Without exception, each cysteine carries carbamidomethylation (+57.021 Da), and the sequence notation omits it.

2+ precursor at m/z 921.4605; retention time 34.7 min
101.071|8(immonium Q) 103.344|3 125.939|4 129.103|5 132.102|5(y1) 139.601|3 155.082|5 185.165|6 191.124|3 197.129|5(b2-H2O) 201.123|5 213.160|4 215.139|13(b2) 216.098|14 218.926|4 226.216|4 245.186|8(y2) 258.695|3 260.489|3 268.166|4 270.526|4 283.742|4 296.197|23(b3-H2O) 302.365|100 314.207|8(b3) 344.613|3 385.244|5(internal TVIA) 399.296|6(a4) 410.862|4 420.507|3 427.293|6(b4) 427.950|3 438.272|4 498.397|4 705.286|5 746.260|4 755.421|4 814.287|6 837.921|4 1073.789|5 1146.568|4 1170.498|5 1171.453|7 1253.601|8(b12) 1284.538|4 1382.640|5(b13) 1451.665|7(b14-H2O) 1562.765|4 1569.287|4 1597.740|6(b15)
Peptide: LTVIAASTHDDEESQIL
Certainty: probable, 90%
Modified residues: none | Molecular formula: C78H128N20O31 | Calculated mass: 1840.9054 Da | Precursor error: +0.5 ppm | Backbone bonds with an ion: 7 of 16 | Precursor neutral mass: 1840.906 Da | Termini: one end was not made by the enzyme | Residues the ladder does not order: L1-T2, A5-E12, S14-Q15

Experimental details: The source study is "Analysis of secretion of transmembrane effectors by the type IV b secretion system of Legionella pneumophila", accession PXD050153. This sample is of Legionella pneumophila origin. The peptides come from proteins digested with trypsin. Spectra were acquired by HCD fragmentation; the instrument was Q Exactive.